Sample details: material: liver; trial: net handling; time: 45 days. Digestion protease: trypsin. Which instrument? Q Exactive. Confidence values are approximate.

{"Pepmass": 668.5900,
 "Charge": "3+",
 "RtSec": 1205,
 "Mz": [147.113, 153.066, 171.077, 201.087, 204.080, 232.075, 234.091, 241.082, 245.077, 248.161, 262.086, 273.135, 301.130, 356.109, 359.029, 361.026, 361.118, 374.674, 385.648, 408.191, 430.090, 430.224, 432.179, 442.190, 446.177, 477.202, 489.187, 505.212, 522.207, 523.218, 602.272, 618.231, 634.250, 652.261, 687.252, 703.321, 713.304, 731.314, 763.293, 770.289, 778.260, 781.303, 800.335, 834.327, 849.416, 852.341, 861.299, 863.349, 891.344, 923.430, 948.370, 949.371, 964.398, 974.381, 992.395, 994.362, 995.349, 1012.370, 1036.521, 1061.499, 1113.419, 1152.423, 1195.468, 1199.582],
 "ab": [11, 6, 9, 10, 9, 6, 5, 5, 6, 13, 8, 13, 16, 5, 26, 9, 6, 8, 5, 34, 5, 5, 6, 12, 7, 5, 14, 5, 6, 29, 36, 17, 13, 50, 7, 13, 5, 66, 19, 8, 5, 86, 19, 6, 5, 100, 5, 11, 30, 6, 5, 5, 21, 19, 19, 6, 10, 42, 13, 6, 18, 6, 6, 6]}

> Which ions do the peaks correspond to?
y1 +K = 147.113 | y2 +T = 248.161 | y3 +C[Carbamidomethyl] = 408.191 | y4 +D = 523.218 | y5 +E = 652.261 | y6 +E = 781.303 | y7 +A = 852.341 | y8 +C[Carbamidomethyl] = 1012.370 | y9 +T = 1113.419 | b3 +LC[Carbamidomethyl]R = 430.224 | b5 +GD = 602.272 | b6 +E = 731.314 | b7 +C[Carbamidomethyl] = 891.344 | b7²⁺ = 446.177 | b8 +T = 992.395 | b9 +C[Carbamidomethyl] = 1152.423 | y4-H2O = 505.212 | y5-H2O = 634.250 | y6-H2O = 763.293 | y7-H2O = 834.327 | y8-H2O = 994.362 | y8-NH3 = 995.349 | b6-H2O = 713.304 | b8-H2O = 974.381 | a6 = 703.321 | a7 = 863.349 | a8 = 964.398 | internal-AE = 201.087 | internal-C[Carbamidomethyl]A-CO = 204.080 | internal-C[Carbamidomethyl]A = 232.075 | internal-C[Carbamidomethyl]T-CO = 234.091 | internal-DE = 245.077 | internal-C[Carbamidomethyl]T = 262.086 | internal-C[Carbamidomethyl]AE = 361.118 | internal-C[Carbamidomethyl]RGD = 489.187

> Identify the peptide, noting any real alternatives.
{"LC[Carbamidomethyl]RGDEC[Carbamidomethyl]TC[Carbamidomethyl]AEEDC[Carbamidomethyl]TK": "99%"}

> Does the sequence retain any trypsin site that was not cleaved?
Missed after R3; count 1.

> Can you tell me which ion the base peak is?
m/z 852.341 represents y7, namely the last 7 residues (AEEDCTK), charge 1+.

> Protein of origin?
Complement C3-like (LOC115576905, A0A671YCL8), residues 1492 to 1507.